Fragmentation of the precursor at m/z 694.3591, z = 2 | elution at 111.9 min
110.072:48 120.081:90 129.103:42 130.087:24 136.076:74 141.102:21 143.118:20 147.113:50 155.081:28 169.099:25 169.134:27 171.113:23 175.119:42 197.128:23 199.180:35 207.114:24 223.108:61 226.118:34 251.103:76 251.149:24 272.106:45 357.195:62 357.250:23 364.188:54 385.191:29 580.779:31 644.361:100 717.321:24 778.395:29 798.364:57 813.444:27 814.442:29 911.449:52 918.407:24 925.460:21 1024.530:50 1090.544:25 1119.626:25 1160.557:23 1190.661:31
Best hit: SYILLSQDYTGK
Estimated confidence: 90%
Modifications: none
Formula: C63H98N14O21
Error: +0.4 ppm
Matched intensity: 35%
Bonds covered: 5 of 11
Source protein: Ski oncogene (SKI, P49140)
Protein positions: 264-275
Protein's organism: Gallus gallus
Residues the ladder does not order: S1-Y2, S6-G11
Peaks accounted for:
110.072 48 ?
120.081 90 ?
129.103 42 y(1)-H2O
130.087 24 y(1)-NH3
136.076 74 immonium Y
141.102 21 ?
143.118 20 ?
147.113 50 y(1)
155.081 28 ?
169.099 25 ?
169.134 27 ?
171.113 23 ?
175.119 42 ?
197.128 23 ?
199.180 35 ?
207.114 24 ?
223.108 61 a(2)
226.118 34 ?
251.103 76 b(2)
251.149 24 ?
272.106 45 ?
357.195 62 ?
357.250 23 ?
364.188 54 b(3)
385.191 29 ?
580.779 31 ?
644.361 100 ?
717.321 24 ?
778.395 29 ?
798.364 57 y(7)
813.444 27 ?
814.442 29 ?
911.449 52 y(8)
918.407 24 ?
925.460 21 ?
1024.530 50 y(9)
1090.544 25 ?
1119.626 25 ?
1160.557 23 ?
1190.661 31 ?

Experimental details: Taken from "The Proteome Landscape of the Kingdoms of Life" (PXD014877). Sample details: organism: Gallus gallus; fraction: high-pH fraction 7. Protease for the digest: trypsin. Instrument and fragmentation method: Q Exactive, HCD.